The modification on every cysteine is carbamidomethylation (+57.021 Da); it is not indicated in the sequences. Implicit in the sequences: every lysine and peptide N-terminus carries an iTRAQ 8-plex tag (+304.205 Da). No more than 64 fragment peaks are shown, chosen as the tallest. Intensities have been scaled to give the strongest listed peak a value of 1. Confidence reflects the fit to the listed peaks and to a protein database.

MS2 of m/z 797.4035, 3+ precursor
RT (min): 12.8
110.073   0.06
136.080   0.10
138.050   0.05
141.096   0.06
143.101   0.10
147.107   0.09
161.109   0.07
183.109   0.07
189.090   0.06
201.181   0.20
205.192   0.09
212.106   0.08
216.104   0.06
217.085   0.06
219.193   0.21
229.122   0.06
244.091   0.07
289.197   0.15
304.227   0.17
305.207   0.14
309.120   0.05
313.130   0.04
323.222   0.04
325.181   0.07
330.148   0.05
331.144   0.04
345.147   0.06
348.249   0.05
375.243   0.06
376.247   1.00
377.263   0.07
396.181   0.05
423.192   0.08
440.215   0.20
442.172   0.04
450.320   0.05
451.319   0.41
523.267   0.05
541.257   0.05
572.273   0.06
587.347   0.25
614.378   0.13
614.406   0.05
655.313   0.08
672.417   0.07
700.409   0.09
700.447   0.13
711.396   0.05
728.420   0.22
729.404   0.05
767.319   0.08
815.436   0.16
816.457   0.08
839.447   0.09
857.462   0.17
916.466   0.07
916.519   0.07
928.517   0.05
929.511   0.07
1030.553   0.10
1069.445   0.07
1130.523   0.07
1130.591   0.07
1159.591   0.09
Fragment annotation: 451.319 y1; 614.378 y2; 728.420 y3; 857.462 y4; 928.517 y5; 376.247 b1; 587.347 b3; 916.519 b6; 1030.553 b7; 1159.591 b8; 711.396 y3-NH3; 839.447 y4-H2O; 348.249 a1; 440.215 internal-PNLD
Peptide call: APNLDTNETSDAENYK - confident, 99%
Modified residues: only the fixed ones
Calculated mass: 2389.1859 Da
Error: +1.2 ppm
Matched intensity: 42%
Bond coverage: 10 of 15
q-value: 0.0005
Observed mass: 2389.189 Da
Order taken from the database: P2-N3, L4-T6, T9-D11

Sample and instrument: Sample source (organism): Arachis hypogaea. Sample details: run type: fraction series; material: shell; extract: high-pH reversed-phase peptide fraction; itraq channels: mixed treatment conditions. Digest: trypsin. Instrument: TripleTOF 5600.